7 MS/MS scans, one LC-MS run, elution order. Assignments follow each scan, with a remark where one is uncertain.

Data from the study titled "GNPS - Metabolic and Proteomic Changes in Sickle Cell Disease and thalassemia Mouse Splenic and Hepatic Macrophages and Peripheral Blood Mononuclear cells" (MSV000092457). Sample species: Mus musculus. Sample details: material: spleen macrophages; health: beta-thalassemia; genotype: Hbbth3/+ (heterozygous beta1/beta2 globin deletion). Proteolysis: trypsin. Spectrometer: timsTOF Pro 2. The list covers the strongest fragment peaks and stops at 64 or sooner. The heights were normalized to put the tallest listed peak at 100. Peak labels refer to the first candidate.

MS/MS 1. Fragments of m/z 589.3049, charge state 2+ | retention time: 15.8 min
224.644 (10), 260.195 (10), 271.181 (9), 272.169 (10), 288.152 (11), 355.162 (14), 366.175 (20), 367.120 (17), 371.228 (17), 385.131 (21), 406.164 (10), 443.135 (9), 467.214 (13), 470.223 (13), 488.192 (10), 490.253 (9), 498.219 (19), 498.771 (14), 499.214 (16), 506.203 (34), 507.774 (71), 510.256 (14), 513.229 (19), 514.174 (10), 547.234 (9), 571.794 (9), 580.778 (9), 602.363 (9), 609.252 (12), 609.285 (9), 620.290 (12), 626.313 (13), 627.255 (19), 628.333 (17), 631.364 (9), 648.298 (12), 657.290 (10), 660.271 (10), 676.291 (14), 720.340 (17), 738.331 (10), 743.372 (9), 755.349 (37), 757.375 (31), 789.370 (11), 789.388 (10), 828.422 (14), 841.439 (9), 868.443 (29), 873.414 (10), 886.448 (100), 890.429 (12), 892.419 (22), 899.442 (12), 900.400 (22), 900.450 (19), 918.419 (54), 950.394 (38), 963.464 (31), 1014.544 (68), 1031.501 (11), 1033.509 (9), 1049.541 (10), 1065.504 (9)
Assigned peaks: 260.195: y2, 371.228: y3-H2O, 385.131: int. DGT[Dehydrated]E, 498.771: y9-H2O++, 507.774: y9++, 631.364: y5, 648.298: a6, 676.291: b6, 789.370: b7, 868.443: y8-H2O, 886.448: y8, 900.400: b8-H2O, 918.419: b8, 1014.544: y9, 1031.501: b9
Candidate: YKDGT[Dehydrated]ELELK - 45%; or YKD[Dehydrated]GTELELK - 40%
These differ only in where the modification sits.
Species: Mus musculus

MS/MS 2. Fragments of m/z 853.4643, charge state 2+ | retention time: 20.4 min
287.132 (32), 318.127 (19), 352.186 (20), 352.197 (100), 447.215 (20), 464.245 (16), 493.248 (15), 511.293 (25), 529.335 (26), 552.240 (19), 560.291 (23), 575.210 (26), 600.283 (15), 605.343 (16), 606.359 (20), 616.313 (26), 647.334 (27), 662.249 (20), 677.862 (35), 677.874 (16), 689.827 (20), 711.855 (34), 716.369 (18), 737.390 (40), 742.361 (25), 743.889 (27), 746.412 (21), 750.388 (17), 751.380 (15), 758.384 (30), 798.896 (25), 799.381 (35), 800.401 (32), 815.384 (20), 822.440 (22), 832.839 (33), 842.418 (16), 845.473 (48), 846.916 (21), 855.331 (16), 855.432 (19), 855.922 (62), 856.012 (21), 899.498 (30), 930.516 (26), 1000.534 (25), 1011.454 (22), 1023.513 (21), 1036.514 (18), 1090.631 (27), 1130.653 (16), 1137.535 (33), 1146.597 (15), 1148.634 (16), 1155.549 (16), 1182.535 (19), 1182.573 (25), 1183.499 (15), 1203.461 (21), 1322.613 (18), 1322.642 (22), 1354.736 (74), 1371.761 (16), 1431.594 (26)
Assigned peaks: 352.197: b3, 616.313: y7, 677.874: y15++, 737.390: y16-H2O++, 746.412: y16++, 899.498: y10, 1000.534: y11, 1090.631: b11, 1354.736: y15
Candidate: TLHPGTVTALVGPNGSGK - 55%

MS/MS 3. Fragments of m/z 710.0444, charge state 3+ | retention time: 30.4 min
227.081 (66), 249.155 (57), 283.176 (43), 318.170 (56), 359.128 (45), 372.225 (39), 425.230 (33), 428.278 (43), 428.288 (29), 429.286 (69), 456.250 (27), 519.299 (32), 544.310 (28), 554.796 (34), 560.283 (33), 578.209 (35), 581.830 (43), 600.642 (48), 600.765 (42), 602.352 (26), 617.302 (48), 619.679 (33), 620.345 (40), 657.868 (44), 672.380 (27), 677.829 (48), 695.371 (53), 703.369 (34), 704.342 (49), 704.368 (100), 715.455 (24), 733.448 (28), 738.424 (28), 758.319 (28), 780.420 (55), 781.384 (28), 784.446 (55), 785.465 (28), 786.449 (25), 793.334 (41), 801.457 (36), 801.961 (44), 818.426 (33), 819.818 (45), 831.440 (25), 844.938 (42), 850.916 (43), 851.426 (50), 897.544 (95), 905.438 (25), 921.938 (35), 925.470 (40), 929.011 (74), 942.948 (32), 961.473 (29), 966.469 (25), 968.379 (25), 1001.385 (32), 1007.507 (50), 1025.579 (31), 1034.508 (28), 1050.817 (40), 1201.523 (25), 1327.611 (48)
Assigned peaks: 428.288: y4, 581.830: y10++, 619.679: y17+++, 704.368: precursor-NH3+++, 784.446: y7, 801.457: y14++, 801.961: y14++ 13C, 850.916: b15++, 897.544: y8, 929.011: y17++, 966.469: b9, 1025.579: y9
Candidate: C[Pyro-carbamidomethyl]KPSAPQTLHQILQDPALK - 40%

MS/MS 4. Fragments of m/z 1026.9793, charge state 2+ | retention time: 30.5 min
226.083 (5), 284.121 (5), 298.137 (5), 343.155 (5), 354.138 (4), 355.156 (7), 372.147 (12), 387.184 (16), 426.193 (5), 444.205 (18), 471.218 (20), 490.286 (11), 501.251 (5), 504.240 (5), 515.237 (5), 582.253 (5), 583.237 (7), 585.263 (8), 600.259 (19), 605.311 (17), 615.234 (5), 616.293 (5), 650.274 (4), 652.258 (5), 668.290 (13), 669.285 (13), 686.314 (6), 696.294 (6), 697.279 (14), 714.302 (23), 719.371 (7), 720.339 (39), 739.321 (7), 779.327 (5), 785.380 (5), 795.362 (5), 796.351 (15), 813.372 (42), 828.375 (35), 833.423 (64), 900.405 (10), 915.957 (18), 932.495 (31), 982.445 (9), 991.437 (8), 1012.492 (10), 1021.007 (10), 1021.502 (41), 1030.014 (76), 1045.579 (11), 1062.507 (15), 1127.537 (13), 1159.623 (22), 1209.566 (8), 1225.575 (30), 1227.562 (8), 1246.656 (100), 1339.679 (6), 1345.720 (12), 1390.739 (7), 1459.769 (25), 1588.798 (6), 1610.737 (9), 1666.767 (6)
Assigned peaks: 387.184: y4, 426.193: y5-H2O, 444.205: y5, 515.237: y6, 616.293: y7, 719.371: b6, 828.375: y9, 982.445: b18++, 991.437: y10, 1062.507: b9, 1225.575: b10, 1666.767: b15
Candidate: KSDLFQDDLYPDTAGPEAA - 90%
Modifications: none; Mass error: +5.7 ppm; Matched intensity: 16%; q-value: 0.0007; Peptide ends: one end was not made by the enzyme

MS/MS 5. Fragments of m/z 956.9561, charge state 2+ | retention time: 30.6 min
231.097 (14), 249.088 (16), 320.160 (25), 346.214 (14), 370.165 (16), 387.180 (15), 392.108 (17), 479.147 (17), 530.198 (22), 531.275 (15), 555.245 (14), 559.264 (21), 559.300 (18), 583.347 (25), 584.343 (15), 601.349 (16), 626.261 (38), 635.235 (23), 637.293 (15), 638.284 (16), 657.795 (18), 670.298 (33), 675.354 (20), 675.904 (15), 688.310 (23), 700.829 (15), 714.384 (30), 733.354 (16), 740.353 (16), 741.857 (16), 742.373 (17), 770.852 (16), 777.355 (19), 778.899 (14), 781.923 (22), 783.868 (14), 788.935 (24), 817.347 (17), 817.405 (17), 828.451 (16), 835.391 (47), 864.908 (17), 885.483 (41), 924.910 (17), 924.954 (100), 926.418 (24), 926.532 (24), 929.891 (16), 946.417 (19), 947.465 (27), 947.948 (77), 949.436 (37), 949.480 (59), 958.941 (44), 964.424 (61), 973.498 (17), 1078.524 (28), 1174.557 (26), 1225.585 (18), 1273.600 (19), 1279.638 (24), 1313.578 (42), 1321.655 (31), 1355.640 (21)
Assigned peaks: 531.275: a5, 559.264: b5, 626.261: y4, 670.298: b6-H2O, 688.310: b6, 733.354: y11-NH3++, 741.857: y11++, 835.391: b7, 885.483: y7-CH4SO, 924.954: precursor-CH4SO++, 946.417: b8-H2O, 947.948: precursor-H2O++, 949.480: y7, 964.424: b8, 1078.524: y8, 1174.557: b10, 1225.585: y9
Candidate: EATEKEFEPLLNW[Dioxidation]M[Oxidation]K - 65%

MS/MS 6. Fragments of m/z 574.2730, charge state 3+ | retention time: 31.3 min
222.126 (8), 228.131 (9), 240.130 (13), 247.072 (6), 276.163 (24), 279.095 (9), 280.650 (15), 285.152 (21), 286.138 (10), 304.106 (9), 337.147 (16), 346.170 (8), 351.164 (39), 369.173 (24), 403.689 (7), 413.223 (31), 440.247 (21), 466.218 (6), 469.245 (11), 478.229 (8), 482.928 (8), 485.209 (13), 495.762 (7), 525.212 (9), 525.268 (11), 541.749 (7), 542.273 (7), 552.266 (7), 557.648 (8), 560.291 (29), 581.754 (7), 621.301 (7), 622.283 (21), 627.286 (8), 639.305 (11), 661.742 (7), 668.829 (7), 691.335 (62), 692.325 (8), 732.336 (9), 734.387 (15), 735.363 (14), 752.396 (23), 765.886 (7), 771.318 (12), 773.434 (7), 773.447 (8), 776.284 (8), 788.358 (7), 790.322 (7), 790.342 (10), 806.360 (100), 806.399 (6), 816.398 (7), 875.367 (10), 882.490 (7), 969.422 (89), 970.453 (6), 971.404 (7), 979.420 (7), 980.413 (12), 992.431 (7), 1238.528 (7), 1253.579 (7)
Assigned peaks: 228.131: int. NL, 240.130: b2-H2O, 247.072: int. DM, 276.163: y2, 279.095: int. YD, 280.650: y4++, 285.152: int. GNL, 346.170: y5++, 351.164: b3-H2O, 369.173: b3, 403.689: y6++, 413.223: y3, 485.209: y7++, 525.268: b5, 541.749: y8++, 542.273: y4-H2O, 560.291: y4, 621.301: b6-H2O, 622.283: b6-NH3, 627.286: y10++, 639.305: b6, 691.335: y5, 732.336: y12++, 734.387: b7-H2O, 735.363: b7-NH3, 752.396: b7, 788.358: y6-H2O, 806.360: y6, 969.422: y7, 1253.579: y10
Candidate: EKE[Dehydrated]VGNLYDMFHTR - 75%; or E[Dehydrated]KEVGNLYDMFHTR - 15%
These differ only in where the modification sits.
Species: Mus musculus

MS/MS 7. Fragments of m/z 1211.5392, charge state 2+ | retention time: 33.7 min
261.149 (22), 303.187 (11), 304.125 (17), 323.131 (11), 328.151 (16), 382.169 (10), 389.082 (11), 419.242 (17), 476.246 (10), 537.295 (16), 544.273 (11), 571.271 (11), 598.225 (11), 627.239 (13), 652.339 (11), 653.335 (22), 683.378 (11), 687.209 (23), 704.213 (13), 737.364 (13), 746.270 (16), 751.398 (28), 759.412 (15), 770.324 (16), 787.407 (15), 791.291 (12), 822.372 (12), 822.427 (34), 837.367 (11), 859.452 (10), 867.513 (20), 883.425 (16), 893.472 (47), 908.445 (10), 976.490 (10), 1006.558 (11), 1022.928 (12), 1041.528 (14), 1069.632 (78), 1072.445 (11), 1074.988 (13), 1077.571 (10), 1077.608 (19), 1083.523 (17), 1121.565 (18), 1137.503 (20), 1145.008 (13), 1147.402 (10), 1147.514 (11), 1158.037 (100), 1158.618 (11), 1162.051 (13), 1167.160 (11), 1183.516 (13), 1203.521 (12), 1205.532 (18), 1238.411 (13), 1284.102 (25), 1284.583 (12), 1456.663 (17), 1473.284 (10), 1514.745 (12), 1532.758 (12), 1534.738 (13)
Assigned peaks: 537.295: y4, 652.339: y5, 704.213: b6, 751.398: y6, 822.427: y7, 893.472: y8, 908.445: y17-H2O++, 1006.558: y9, 1077.608: y10
Candidate: EP[Oxidation]AC[Carbamidomethyl]DDPDTEQAALAAVDYINK - 30%; or EPAC[Carbamidomethyl]DDP[Oxidation]DTEQAALAAVDYINK - 5%
These differ only in where the modification sits.